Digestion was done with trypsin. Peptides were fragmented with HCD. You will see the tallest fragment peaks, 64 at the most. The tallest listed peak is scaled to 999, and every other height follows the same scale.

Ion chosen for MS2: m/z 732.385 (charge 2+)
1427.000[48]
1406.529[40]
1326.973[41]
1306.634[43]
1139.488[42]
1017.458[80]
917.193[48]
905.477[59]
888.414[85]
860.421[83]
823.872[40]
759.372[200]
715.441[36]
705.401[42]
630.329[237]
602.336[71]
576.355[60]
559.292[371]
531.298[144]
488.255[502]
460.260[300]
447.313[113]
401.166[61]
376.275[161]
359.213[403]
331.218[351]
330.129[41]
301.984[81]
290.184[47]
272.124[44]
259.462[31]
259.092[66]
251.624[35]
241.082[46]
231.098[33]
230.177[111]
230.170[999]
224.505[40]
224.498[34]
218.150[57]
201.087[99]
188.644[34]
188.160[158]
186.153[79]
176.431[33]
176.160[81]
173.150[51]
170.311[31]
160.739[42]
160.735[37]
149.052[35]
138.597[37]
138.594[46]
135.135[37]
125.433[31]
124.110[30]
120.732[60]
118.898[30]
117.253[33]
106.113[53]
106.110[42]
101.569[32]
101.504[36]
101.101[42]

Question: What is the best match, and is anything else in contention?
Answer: {"[TMT6plex]-EEAAEEEAK[TMT6plex]": "99%"}

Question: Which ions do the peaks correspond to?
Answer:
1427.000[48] ?
1406.529[40] ?
1326.973[41] ?
1306.634[43] ?
1139.488[42] ?
1017.458[80] b7
917.193[48] ?
905.477[59] y6
888.414[85] b6
860.421[83] a6
823.872[40] ?
759.372[200] b5
715.441[36] ?
705.401[42] y4
630.329[237] b4
602.336[71] a4
576.355[60] y3
559.292[371] b3
531.298[144] a3
488.255[502] b2
460.260[300] a2
447.313[113] y2
401.166[61] internal-EAAE
376.275[161] y1
359.213[403] b1
331.218[351] a1
330.129[41] internal-AEE
301.984[81] ?
290.184[47] ?
272.124[44] internal-EAA
259.462[31] ?
259.092[66] internal-EE
251.624[35] ?
241.082[46] internal-EE-18
231.098[33] internal-EE-28
230.177[111] ?
230.170[999] tag ion
224.505[40] ?
224.498[34] ?
218.150[57] ?
201.087[99] internal-EA
188.644[34] ?
188.160[158] ?
186.153[79] ?
176.431[33] ?
176.160[81] ?
173.150[51] ?
170.311[31] ?
160.739[42] ?
160.735[37] ?
149.052[35] ?
138.597[37] ?
138.594[46] ?
135.135[37] ?
125.433[31] ?
124.110[30] ?
120.732[60] ?
118.898[30] ?
117.253[33] ?
106.113[53] ?
106.110[42] ?
101.569[32] ?
101.504[36] ?
101.101[42] ?

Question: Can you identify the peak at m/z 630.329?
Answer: m/z 630.329 is identified as b4, representing the first 4 residues (EEAA), charge 1+.

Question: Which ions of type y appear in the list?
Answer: y1, y2, y3, y4 and y6.

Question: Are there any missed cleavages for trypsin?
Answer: The peptide contains none.

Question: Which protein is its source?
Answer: Eukaryotic translation initiation factor 5B (eIF5B, Q9NJH7), residues 421 to 429 (other genes whose proteins hold it: 2).